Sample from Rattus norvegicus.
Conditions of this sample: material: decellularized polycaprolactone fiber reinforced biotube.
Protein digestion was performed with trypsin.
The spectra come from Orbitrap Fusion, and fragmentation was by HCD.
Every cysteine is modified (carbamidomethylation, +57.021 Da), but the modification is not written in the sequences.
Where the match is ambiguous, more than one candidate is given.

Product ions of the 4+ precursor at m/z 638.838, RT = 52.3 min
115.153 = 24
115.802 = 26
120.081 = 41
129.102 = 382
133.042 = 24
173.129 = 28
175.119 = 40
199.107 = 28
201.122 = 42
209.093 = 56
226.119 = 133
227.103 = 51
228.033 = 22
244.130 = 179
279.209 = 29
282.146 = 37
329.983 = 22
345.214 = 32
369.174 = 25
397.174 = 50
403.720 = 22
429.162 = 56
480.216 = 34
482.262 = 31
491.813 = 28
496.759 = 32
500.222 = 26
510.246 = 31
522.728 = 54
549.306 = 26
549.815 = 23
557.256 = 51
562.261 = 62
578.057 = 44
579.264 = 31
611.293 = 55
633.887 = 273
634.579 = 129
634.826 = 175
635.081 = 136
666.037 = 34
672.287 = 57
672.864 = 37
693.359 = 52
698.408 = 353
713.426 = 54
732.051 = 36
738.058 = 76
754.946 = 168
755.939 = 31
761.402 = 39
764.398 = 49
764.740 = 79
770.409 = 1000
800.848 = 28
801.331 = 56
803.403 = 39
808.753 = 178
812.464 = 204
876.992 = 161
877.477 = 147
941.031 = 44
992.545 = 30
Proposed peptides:
1. KDPSEDKEDIEGNLLRPTGVALR (confidence 99%)
Calculated mass: 2551.3242 Da
Backbone bonds with an ion: 13 of 22
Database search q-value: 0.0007
Protein match: Dysferlin (Dysf, A0A0G2K7B6)
Residues whose order the peaks leave open: S4-E5, G12-L14, L15-R16, P17-L22
Annotated peaks: y_1 +R 175.119, y_7 713.426, y_9++ +LR 491.813, y_12++ +GNL 633.887, y_13++ +E 698.408, y_14++ +I 754.946, y_15++ +D 812.464, y_16++ +E 876.992, y_17++ +K 941.031, y_18+++ +D 666.037, y_20+++ +SE 738.058, y_21+++ +P 770.409, y_21++++ 578.057, y_22+++ +D 808.753, b_2 +KD 244.130, b_5 +PSE 557.256, b_6 +D 672.287, b_9++ +KED 522.728, b_2-H2O 226.119, b_2-NH3 227.103, parent-NH3++++ 634.579, internal PT 199.107, internal DPSE 429.162, parent-NH3++++ 13C 634.826, parent-NH3++++ 13C2 635.081